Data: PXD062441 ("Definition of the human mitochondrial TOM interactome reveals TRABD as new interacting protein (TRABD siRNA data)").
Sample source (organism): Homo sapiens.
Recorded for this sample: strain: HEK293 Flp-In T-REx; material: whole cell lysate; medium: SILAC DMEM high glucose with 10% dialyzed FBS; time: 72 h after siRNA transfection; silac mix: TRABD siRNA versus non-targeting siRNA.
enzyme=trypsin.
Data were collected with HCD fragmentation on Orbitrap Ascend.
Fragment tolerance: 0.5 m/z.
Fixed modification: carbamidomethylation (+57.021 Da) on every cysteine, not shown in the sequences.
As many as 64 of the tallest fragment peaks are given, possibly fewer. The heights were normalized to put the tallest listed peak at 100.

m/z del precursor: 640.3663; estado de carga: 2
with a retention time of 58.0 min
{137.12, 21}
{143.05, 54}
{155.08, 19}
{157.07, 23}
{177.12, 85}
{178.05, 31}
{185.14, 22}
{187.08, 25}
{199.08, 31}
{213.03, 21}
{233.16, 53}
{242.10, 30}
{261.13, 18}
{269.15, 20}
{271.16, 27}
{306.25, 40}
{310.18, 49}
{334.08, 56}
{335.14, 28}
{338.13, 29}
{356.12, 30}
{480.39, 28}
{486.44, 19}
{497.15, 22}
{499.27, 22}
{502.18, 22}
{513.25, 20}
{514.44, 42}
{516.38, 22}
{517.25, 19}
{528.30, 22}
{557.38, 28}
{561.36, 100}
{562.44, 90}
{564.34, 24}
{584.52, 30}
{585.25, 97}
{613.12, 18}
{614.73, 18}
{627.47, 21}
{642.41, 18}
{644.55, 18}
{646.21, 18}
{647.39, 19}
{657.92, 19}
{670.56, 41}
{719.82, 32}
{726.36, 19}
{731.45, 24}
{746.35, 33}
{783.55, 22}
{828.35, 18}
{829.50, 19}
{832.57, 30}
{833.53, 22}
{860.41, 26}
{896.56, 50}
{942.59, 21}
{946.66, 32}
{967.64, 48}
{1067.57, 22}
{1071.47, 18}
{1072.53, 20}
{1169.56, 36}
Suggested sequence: GLAAALLLCQNK[Label:13C(6)15N(2)]
Confidence in the match: highly likely
Theoretical neutral mass: 1278.7209 Da; Error: -2.3 ppm; Intensity explained: 17%; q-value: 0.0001; Neutral mass: 1278.718 Da; Order taken from the database: G1-A3, C9-Q10
Explained peaks: 143.05 [a_2], 896.56 [y_7], 967.64 [y_8], 670.56 [y_5], 242.10 [b_3], 557.38 [y_4], 783.55 [y_6], 137.12 [y_1-H2O], 269.15 [y_2], 155.08 [y_1]